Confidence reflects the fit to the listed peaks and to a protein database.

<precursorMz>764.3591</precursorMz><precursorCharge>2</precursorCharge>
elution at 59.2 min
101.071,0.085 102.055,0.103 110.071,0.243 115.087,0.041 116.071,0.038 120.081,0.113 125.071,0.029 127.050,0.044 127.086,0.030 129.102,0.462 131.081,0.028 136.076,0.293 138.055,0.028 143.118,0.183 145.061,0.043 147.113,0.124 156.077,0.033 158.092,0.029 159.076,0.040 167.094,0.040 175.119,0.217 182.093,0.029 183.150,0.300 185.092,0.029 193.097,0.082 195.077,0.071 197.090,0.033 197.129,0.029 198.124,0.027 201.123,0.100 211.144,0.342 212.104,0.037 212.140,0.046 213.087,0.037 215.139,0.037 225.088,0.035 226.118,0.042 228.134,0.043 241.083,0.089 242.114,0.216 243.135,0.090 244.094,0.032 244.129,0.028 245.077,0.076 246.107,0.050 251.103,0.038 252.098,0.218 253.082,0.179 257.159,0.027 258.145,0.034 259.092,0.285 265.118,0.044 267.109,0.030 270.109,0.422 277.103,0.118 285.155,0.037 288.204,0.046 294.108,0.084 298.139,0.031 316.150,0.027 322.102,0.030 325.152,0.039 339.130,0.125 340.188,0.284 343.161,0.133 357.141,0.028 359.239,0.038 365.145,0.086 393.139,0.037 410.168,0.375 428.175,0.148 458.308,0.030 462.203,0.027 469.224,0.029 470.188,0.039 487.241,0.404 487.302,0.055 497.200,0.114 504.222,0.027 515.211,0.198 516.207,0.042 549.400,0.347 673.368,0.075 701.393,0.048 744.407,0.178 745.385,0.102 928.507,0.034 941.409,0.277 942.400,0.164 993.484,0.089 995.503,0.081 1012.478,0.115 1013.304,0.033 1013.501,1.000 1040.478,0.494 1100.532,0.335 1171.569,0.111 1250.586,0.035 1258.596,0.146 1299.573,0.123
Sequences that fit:
1) (cam)-DPSASPGDAGEQAIR (45%)
2) D(cam)PSASPGDAGEQAIR (15%)
The peaks do not settle the modification site.
Measured neutral mass: 1526.704 Da
Fragment assignments for the first candidate: y10 at 1013.501 | b2 at 270.109 | b4-H2O at 410.168 | y11 at 1100.532 | b2-H2O at 252.098 | y1 at 175.119 | a2 at 242.114 | b5 at 515.211 | y7 at 744.407 | b4 at 428.175 | y13 at 1258.596 | int(PSAS) at 343.161 | b3-H2O at 339.130 | b5-H2O at 497.200 | y12 at 1171.569 | immonium E at 102.055 | immonium Q at 101.071 | y10-H2O at 995.503 | y6 at 673.368 | y4 at 487.302 | int(SAS) at 246.107 | y2 at 288.204 | a1 at 145.061 | y3 at 359.239 | int(GDA) at 244.094 | y1-NH3 at 158.092 | b3 at 357.141

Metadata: organism=Homo sapiens. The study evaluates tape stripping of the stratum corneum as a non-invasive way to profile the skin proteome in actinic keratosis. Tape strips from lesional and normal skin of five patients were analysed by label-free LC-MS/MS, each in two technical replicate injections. Recorded for this sample: material: skin stratum corneum (tape strip); clinical group: actinic keratosis lesion. Digestion protease: trypsin. Instrument: Q Exactive, HCD.